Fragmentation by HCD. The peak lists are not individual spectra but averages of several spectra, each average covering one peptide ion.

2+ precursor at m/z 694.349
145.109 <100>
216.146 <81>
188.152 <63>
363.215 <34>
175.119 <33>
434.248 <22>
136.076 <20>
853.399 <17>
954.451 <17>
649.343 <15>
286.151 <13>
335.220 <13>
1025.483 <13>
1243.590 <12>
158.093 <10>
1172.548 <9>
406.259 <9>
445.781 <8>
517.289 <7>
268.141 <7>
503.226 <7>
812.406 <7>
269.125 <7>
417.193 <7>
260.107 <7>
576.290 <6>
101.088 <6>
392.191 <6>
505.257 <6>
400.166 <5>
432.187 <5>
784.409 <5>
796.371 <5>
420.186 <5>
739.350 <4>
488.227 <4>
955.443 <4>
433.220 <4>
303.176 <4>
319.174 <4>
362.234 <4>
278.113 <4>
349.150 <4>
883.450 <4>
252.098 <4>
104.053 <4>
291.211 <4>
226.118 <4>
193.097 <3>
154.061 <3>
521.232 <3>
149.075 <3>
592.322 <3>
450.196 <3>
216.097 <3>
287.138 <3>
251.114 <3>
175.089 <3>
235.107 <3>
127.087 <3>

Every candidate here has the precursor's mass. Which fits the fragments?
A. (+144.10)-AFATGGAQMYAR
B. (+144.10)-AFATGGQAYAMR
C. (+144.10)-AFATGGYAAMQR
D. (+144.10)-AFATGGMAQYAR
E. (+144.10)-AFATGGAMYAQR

(+144.10)-AFATGGYAAMQR, option C.

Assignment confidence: 0.99
Ion assignments:
145.11 → cleaved tag
216.15 → b1
188.15 → a1
363.22 → b2
175.12 → y1
434.25 → b3
136.08 → Imm-Y
853.40 → y8
649.34 → b6
286.15 → y2-NH3
335.22 → a2
1025.48 → y10
158.09 → y1-NH3
1172.55 → y11
406.26 → a3
517.29 → b4-H2O
812.41 → b7
417.19 → y3-NH3
260.11 → int MQ
576.29 → y5
505.26 → y4
784.41 → a7
796.37 → y7
739.35 → y6
488.23 → y4-NH3
303.18 → y2
278.11 → int GGY
349.15 → int GGYA
883.45 → b8
104.05 → Imm-M
592.32 → b5
216.10 → int TGG
287.14 → int ATGG
235.11 → int YA